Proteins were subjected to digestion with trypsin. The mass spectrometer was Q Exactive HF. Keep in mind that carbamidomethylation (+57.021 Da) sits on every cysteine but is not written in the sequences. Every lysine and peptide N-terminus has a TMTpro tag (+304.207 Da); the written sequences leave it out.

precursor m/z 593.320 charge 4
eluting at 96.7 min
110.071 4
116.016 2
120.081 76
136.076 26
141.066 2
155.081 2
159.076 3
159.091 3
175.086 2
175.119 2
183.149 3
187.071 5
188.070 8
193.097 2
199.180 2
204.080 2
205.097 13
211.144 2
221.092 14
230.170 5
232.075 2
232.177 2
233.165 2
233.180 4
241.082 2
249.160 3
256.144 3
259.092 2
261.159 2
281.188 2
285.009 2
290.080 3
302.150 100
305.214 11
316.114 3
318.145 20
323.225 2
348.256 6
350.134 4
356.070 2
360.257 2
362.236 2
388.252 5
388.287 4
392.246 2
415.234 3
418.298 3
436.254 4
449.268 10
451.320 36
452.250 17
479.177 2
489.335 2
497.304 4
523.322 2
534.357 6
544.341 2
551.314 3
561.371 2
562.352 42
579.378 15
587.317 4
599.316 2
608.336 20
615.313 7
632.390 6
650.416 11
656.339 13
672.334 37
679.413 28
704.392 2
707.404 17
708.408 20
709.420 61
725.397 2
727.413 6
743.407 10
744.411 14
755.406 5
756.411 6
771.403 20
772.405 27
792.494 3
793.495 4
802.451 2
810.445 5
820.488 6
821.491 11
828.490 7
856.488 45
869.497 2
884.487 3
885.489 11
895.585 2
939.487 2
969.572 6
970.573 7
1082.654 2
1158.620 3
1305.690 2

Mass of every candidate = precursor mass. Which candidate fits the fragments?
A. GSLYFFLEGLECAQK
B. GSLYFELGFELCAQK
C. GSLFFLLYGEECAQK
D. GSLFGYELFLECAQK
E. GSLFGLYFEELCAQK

Result: C, GSLFFLLYGEECAQK. Series b and y, matched ions: 8 for A, 7 for B, 12 for C, 9 for D and 8 for E.

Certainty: secure, 99%
Peak labels: y1 +K 451.320 | y2 +Q 579.378 | y3 +A 650.416 | y4 +C 810.445 | y5 +E 939.487 | b1 +G 362.236 | b2 +S 449.268 | b3 +L 562.352 | b4 +F 709.420 | b5 +F 856.488 | b6 +L 969.572 | b7 +L 1082.654 | y2-H2O 561.371 | b3-H2O 544.341 | a3 534.357 | a5 828.490 | GEE internal 316.114 | YGE internal 350.134 | YGEE internal 479.177 | imm F 120.081 | imm Y 136.076 | intact tag 305.214 | b6 13C 970.573